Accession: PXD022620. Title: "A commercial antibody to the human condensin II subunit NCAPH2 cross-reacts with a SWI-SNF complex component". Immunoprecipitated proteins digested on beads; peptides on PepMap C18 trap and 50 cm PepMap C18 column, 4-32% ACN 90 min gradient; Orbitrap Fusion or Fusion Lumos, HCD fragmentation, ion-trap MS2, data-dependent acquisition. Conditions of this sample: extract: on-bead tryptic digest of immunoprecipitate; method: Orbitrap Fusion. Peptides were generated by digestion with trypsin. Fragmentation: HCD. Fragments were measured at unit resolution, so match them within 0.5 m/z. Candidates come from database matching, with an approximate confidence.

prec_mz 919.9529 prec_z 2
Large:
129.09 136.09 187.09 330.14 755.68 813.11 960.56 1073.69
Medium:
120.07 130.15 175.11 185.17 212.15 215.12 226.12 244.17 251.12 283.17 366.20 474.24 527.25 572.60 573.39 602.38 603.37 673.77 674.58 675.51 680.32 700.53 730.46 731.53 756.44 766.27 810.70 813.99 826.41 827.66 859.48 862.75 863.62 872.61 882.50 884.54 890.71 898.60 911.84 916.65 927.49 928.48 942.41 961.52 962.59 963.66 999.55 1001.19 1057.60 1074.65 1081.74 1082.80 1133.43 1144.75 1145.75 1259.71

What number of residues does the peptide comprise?
Length: 15 residues.

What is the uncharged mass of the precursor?
First m/z − 1.00728, then × 2: 1837.891 Da.

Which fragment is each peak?
| m/z | ion |
|---|---|
| 175.11 | y1+ +R |
| 474.24 | y3+ +WL |
| 602.38 | y4+ +Q |
| 730.46 | y5+ +K |
| 859.48 | y6+ +E |
| 960.56 | y7+ +T |
| 1073.69 | y8+ +L |
| 1144.75 | y9+ +A |
| 1259.71 | y10+ +D |
| 755.68 | y12++ +YS |
| 813.11 | y13++ +D |
| 862.75 | y14++ +V |
| 215.12 | b2+ +DV |
| 330.14 | b3+ +D |
| 766.27 | b7+ |
| 187.09 | a2+ |
| 136.09 | immonium Y |
| 603.37 | y4+ M+1 |
| 961.52 | y7+ M+1 |
| 1074.65 | y8+ M+1 |
| 1145.75 | y9+ M+1 |

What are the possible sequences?
DVDYSDALTEKQWLR
Reliability: 99%